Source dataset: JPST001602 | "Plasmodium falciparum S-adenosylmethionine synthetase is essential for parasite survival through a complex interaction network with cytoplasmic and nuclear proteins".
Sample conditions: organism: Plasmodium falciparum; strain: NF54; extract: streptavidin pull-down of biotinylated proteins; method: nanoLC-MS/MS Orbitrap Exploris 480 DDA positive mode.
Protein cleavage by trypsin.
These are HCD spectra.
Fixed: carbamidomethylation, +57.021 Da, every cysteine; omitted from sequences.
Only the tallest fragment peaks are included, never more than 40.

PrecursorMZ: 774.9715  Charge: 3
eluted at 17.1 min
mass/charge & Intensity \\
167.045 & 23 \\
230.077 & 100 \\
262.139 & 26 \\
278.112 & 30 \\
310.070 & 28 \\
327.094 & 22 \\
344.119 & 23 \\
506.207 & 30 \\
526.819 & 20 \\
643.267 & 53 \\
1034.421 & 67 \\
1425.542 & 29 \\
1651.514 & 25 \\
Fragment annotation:
ion	m/z
y2	262.139
y4	506.207
y5	643.267
y8	1034.421
b2	230.077
b3	344.119
b3-NH3	327.094
internal-NY	278.112
Rank 1: NDNYNNYNNYNNYHDEDK (prob. 0.90)
Theoretical neutral mass: 2321.8846 Da
Mass error: +3.5 ppm
Intensity explained: 74%
Observed mass: 2321.893 Da